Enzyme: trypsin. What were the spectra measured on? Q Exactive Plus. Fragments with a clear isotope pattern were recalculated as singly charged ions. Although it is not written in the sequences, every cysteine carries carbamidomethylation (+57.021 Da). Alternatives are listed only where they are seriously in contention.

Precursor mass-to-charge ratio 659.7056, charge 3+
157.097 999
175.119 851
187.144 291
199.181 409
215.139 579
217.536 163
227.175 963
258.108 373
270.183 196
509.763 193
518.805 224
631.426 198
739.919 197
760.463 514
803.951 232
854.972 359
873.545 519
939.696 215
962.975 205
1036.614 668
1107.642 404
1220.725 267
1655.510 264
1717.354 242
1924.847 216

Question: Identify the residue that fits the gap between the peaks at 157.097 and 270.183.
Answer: Here the gap is 113.086, a match for leucine or isoleucine (L/I) with its residue mass of 113.084.

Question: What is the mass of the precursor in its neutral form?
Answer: That works out to 1976.095 Da: (m/z − 1.00728) × 3.

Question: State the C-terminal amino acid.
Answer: Arginine [R].

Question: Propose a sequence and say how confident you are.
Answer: {"GVLTEQELAYLESKLKR": 0.99}

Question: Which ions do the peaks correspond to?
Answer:
157.097: b2
175.119: y1
187.144: int(LT-CO)
215.139: int(LT)
258.108: int(EQ)
270.183: b3
518.805: y8^2+
631.426: y5
760.463: y6
803.951: y13^2+
873.545: y7
1036.614: y8
1107.642: y9
1220.725: y10

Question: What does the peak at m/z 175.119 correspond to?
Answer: m/z 175.119 is assigned as y1, that is, the last residue (R), charge 1+.

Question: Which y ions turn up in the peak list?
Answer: y1, y5, y6, y7, y8, y9, y10 and y13.